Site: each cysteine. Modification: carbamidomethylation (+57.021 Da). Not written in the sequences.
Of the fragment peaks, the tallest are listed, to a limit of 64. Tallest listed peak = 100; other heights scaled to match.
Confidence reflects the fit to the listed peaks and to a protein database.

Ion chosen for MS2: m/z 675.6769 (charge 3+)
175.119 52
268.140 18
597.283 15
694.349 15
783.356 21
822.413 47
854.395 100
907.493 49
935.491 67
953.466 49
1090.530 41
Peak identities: 175.119 is y1 +R; 597.283 is y4 +YCV; 783.356 is y5 +W; 854.395 is y6 +A; 953.466 is y7 +V; 1090.530 is y8 +H; 268.140 is b2 +[-17.0265]-QR; 694.349 is b6; 822.413 is b7 +Q; 935.491 is b8 +I; 907.493 is a8
Best hit: [-17.0265]-QRPLSEQIHVAWYCVR (99%)
Modified residues: cyclisation to pyroglutamate on the N-terminus
Theoretical neutral mass: 2024.0050 Da
Explained intensity: 100%
Cleavages seen: 9 of 15

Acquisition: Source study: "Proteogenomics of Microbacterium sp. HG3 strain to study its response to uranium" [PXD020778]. Species sampled: Microbacterium sp. Recorded for this sample: strain: HG3. Enzymatic digestion was performed using trypsin. The experiment used Q Exactive HF as its mass spectrometer.